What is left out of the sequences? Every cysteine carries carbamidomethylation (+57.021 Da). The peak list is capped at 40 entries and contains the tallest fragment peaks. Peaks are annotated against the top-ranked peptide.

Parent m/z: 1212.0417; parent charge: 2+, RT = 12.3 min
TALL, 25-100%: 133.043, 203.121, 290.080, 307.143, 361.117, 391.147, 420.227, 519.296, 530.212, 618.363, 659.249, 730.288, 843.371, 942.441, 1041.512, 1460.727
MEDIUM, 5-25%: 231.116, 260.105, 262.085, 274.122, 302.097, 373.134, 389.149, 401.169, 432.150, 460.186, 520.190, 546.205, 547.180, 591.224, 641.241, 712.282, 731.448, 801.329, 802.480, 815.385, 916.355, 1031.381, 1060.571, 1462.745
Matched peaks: 307.14 y(2) +CK, 420.23 y(3) +L, 519.30 y(4) +V, 618.36 y(5) +V, 731.45 y(6) +I, 802.48 y(7) +A, 1060.57 y(9) +EE, 1460.73 y(13), 231.12 b(2) +MV, 391.15 b(3) +C, 520.19 b(4) +E, 591.22 b(5) +A, 815.39 y(15)-NH3^2+, 373.13 b(3)-H2O, 203.12 a(2), 260.11 int(VC), 262.09 int(CE-CO), 274.12 int(LC), 290.08 int(CE), 302.10 int(ADD), 361.12 int(CEA), 389.15 int(VCE), 401.17 int(PSSE), 460.19 int(VCEA), 530.21 int(PSSEE), 659.25 int(PSSEEE), 133.04 C(cam) immonium
Proposed peptide: MVCEAADDAPSSEEEAIVVLCK
Confidence: confident
Modifications: only the fixed ones; Elemental formula: C99H163N25O39S3; Precursor error: -0.6 ppm; Observed mass: 2422.069 Da; Order taken from the database: M1-V2, A6-A9, P10-E13, C21-K22

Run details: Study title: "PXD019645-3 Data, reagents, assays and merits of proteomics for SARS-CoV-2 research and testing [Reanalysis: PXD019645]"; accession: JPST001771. Protein cleavage by trypsin. Mass spectrometer: Orbitrap Fusion Lumos.